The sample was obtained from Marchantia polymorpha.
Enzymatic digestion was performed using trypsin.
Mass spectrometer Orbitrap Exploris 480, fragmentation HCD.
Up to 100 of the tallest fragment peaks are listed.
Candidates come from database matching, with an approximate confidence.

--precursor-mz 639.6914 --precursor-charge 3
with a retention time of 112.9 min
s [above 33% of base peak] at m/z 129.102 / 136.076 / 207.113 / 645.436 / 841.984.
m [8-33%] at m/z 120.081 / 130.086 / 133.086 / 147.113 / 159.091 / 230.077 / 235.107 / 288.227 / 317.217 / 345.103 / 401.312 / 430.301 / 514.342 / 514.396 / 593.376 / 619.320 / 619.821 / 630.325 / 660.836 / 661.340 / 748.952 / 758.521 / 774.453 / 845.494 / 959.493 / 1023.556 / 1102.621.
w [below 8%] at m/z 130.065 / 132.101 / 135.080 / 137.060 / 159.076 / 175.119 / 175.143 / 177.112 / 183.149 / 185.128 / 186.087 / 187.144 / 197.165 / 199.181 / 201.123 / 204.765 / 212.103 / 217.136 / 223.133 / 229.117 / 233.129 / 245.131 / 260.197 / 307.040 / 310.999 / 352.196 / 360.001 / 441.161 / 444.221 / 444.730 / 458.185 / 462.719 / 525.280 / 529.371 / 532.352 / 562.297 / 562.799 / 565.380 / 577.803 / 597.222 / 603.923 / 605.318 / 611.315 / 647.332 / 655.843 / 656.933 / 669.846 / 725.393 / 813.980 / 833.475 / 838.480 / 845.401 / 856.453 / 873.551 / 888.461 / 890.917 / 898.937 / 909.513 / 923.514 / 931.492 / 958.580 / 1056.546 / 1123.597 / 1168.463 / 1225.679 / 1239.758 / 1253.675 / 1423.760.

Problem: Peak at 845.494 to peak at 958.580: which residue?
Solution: gap=113.086; residue=leucine or isoleucine (L/I); residue mass=113.084

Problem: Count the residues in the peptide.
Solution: A total of 18 residues.

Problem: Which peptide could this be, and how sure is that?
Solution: {"AYGETRPIAIANMVLGLK": "confident, 99%"}

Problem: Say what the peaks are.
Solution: 129.102: y1-H2O, 130.086: y1-NH3, 136.076: immonium Y, 147.113: y1, 185.128: internal IA, 186.087: internal AN, 207.113: a2, 235.107: b2, 260.197: y2, 317.217: y3, 430.301: y4, 444.221: internal GETR, 444.730: b8++, 529.371: y5, 748.952: y14++, 774.453: y7, 833.475: y16-NH3++, 841.984: y16++, 845.494: y8, 888.461: b8, 923.514: y17++, 958.580: y9, 959.493: b9, 1239.758: y12

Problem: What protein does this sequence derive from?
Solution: Uncharacterized protein (AXG93_399s1250, A0A176WL04), residues 484 to 501.

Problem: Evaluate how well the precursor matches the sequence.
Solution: The expected m/z is 639.6924, making the error -1.6 ppm.

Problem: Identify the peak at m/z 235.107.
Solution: The ion observed at m/z 235.107 is b2. It represents the first 2 residues (AY), charge 1+.

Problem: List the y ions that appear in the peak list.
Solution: y1, y2, y3, y4, y5, y7, y8, y9, y12, y14, y16 and y17.